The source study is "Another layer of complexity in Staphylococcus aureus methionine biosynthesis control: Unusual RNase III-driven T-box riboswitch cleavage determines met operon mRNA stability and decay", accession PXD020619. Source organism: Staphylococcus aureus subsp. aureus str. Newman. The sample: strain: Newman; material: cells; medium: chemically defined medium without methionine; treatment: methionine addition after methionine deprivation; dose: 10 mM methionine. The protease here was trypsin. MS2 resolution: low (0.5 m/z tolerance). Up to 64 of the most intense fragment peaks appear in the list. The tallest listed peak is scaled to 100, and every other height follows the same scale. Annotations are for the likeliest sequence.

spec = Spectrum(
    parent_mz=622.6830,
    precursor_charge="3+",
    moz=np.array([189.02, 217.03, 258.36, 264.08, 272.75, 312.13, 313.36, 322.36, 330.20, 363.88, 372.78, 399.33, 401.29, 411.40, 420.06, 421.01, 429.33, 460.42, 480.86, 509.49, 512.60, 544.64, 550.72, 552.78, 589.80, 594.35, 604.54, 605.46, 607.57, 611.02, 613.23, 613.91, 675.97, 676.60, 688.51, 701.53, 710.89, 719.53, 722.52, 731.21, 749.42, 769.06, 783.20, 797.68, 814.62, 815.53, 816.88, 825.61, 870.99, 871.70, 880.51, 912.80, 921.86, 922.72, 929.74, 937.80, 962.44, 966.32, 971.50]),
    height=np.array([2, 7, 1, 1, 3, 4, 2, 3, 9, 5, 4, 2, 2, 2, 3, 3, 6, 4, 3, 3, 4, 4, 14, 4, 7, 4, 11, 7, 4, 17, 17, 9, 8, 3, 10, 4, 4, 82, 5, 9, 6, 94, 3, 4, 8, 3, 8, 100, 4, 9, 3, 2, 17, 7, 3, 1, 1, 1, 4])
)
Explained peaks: 825.61 = y14^2 | 769.06 = y13^2 | 719.53 = y12^2 | 550.72 = y14^3 | 688.51 = y6 | 330.20 = b3 | 675.97 = y11^2 | 816.88 = b14^2 or y14-18^2 | 217.03 = b2 | 589.80 = b10^2 | 429.33 = b4 | 312.13 = b3-18 | 929.74 = y8
Plausible peptides:
* SEIVSLNH[+57.0215]QILDLLSK: 0.70
Observed mass: 1865.027 Da